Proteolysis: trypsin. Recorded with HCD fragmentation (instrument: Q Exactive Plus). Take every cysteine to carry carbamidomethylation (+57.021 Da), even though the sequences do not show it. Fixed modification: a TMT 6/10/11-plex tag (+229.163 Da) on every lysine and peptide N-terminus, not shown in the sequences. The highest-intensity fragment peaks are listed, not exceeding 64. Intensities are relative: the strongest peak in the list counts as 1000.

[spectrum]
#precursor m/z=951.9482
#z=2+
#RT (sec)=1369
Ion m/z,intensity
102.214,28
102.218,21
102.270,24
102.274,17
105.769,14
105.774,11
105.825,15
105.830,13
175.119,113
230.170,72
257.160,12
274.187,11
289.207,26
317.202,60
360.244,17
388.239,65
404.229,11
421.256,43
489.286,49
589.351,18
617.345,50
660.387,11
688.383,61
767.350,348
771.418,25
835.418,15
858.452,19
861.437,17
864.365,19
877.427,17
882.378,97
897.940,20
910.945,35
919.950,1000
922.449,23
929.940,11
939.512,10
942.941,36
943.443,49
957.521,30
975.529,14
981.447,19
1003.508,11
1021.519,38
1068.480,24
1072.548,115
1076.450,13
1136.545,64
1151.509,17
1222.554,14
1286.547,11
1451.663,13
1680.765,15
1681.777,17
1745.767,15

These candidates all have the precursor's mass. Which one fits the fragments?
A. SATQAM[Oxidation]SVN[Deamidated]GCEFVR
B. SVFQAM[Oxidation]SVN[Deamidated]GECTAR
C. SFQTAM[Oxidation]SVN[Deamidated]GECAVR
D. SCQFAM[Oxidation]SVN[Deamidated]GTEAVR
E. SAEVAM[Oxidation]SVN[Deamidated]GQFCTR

SATQAM[Oxidation]SVN[Deamidated]GCEFVR, choice A. Matched b and y ion counts: 17 for A, 2 for B, 3 for C, 3 for D and 3 for E.

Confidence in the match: 0.99
Peak identities: 175.119 (y1); 274.187 (y2); 421.256 (y3); 767.350 (y6); 882.378 (y7); 981.447 (y8); 1068.480 (y9); 1286.547 (y11); 317.202 (b1); 388.239 (b2); 489.286 (b3); 617.345 (b4); 688.383 (b5); 835.418 (b6); 922.449 (b7); 1021.519 (b8); 1136.545 (b9); 257.160 (y2-NH3); 404.229 (y3-NH3); 864.365 (y7-H2O); 1151.509 (y10-CH4SO); 1222.554 (y11-CH4SO); 1451.663 (y13-CH4SO); 771.418 (b6-CH4SO); 858.452 (b7-CH4SO); 957.521 (b8-CH4SO); 1003.508 (b8-H2O); 1072.548 (b9-CH4SO); 289.207 (a1); 360.244 (a2); 589.351 (a4); 660.387 (a5); 919.950 (prec-CH4SO++); 942.941 (prec-H2O++); 943.443 (prec-NH3++); 230.170 (intact tag)